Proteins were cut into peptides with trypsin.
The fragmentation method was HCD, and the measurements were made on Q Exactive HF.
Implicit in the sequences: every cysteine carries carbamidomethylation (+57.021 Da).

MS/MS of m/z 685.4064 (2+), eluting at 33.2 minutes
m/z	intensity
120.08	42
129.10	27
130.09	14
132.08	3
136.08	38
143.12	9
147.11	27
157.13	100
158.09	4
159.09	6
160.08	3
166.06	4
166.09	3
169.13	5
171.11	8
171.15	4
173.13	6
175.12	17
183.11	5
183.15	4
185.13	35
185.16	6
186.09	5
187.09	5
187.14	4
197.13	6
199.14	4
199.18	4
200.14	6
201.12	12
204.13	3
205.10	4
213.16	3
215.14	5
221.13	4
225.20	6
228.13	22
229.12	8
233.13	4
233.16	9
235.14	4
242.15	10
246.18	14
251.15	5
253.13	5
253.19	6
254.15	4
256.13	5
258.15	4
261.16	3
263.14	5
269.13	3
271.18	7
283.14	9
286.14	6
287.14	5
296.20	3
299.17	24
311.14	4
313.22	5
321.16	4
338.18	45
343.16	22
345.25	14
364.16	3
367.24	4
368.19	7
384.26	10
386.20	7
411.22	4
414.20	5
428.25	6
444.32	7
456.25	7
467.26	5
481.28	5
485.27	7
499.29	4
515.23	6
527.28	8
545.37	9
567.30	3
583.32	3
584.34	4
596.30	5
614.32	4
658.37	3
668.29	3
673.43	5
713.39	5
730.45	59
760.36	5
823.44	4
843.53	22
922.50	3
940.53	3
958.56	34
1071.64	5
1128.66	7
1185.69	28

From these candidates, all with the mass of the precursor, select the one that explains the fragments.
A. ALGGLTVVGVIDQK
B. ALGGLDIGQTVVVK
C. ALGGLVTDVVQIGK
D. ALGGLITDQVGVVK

Candidate B: ALGGLDIGQTVVVK.

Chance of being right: 0.99
Fragment matches:
  147.11 y1
  246.18 y2
  345.25 y3
  444.32 y4
  545.37 y5
  673.43 y6
  730.45 y7
  843.53 y8
  958.56 y9
  1071.64 y10
  1128.66 y11
  1185.69 y12
  185.13 b2
  242.15 b3
  299.17 b4
  527.28 b6
  129.10 y1-H2O
  130.09 y1-NH3
  584.34 y12-H2O++
  157.13 a2
  271.18 a4
  499.29 a6
  143.12 internal LG-CO
  158.09 internal GQ-CO
  171.11 internal LG
  171.15 internal VV-CO
  173.13 internal TV-CO
  183.11 internal TV-H2O
  186.09 internal GQ
  199.14 internal VV
  201.12 internal TV
  228.13 internal LGG
  269.13 internal GQT-H2O
  286.14 internal GLD
  287.14 internal GQT
  343.16 internal GGLD
  386.20 internal GQTV
  414.20 internal DIGQ
  428.25 internal QTVV